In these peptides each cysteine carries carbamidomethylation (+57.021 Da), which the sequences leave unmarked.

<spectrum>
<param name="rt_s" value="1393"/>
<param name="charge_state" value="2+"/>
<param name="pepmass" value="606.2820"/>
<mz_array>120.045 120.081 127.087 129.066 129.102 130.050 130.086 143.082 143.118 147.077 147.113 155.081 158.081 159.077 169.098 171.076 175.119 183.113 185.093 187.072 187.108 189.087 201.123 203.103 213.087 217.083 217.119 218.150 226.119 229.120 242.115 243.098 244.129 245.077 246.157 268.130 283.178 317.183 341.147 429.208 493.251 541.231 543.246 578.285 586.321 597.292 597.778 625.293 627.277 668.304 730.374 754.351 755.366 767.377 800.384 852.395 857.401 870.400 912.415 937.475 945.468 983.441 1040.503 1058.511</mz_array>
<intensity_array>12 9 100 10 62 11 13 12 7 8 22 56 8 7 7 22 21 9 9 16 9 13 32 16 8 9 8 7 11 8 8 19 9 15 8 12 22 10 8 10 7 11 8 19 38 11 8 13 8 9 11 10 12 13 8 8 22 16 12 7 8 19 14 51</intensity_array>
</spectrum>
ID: EVAGTESYEAR
Match confidence: 0.90
Modified residues: none
Formula: C50H78N14O21
Monoisotopic mass: 1210.5466 Da
Error: +2.4 ppm
Share of listed intensity explained: 13%
Bonds covered: 6 of 10
Observed mass: 1210.549 Da
Stretches of unproven order: E1-V2, G4-T5, S7-E9
Fragment assignments: 175.12 y1, 201.12 a2, 229.12 b2, 246.16 y2, 597.78 parent-NH3++, 625.29 y5, 754.35 y6, 912.42 y8, 983.44 y9

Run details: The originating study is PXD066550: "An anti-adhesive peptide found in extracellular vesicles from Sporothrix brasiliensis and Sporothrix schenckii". The origin of the sample is Sporothrix sp. The protease here was trypsin. Instrument: Orbitrap Exploris 480, HCD.